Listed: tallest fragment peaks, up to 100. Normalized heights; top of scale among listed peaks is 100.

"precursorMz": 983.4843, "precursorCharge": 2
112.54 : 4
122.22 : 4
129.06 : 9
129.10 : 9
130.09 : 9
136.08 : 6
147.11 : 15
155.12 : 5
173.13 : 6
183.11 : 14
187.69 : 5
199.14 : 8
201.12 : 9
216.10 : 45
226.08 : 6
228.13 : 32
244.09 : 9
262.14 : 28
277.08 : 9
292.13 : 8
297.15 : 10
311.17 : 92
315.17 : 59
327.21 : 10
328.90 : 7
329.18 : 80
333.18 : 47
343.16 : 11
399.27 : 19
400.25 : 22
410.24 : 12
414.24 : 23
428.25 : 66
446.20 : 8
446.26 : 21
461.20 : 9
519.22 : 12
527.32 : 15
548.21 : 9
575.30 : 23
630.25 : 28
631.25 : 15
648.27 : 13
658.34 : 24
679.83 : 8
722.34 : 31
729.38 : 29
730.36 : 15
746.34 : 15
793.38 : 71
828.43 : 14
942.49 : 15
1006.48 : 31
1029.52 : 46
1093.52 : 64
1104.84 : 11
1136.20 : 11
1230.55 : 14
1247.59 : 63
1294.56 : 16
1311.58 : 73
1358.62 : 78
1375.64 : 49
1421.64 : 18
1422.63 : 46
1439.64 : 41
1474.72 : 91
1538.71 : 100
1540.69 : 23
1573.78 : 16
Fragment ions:
147.11 → y1 +K
262.14 → y2 +D
333.18 → y3 +A
446.26 → y4 +I
575.30 → y5 +E
722.34 → y6 +M[+15.9949]
793.38 → y7 +A
1006.48 → y9 +NV
1093.52 → y10 +S
1311.58 → y11 +W[+31.9898]
1439.64 → y12 +Q
1538.71 → y13 +V
201.12 → b2 +IS
329.18 → b3 +Q
428.25 → b4 +V
527.32 → b5 +V
129.10 → y1-H2O
130.09 → y1-NH3
315.17 → y3-H2O
658.34 → y6-CH4SO
729.38 → y7-CH4SO
942.49 → y9-CH4SO
1029.52 → y10-CH4SO
1247.59 → y11-CH4SO
1294.56 → y11-NH3
1421.64 → y12-H2O
1422.63 → y12-NH3
1474.72 → y13-CH4SO
1573.78 → y14-CH4SO
183.11 → b2-H2O
311.17 → b3-H2O
410.24 → b4-H2O
173.13 → a2
400.25 → a4
199.14 → int(VV)
216.10 → int(SQ)
228.13 → int(QV)
277.08 → int(M[+15.9949]E)
414.24 → int(SQVV)
461.20 → int(AM[+15.9949]EI)
519.22 → int(W[+31.9898]SNV)
548.21 → int(QW[+31.9898]SN)
Best match: ISQVVQW[+31.9898]SNVAM[+15.9949]EIADK (prob. 90%)
Modifications: dioxidation on W7 and oxidation on M12; Elemental formula: C84H136N22O30S; From protein: UPF0478 protein SAV1739 (SAV1739, Q99TC5); Protein's organism: Staphylococcus aureus; Residues the ladder does not order: I1-S2, N9-V10

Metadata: Sample from Staphylococcus aureus. The protease used was trypsin. These spectra were measured on Orbitrap Fusion Lumos.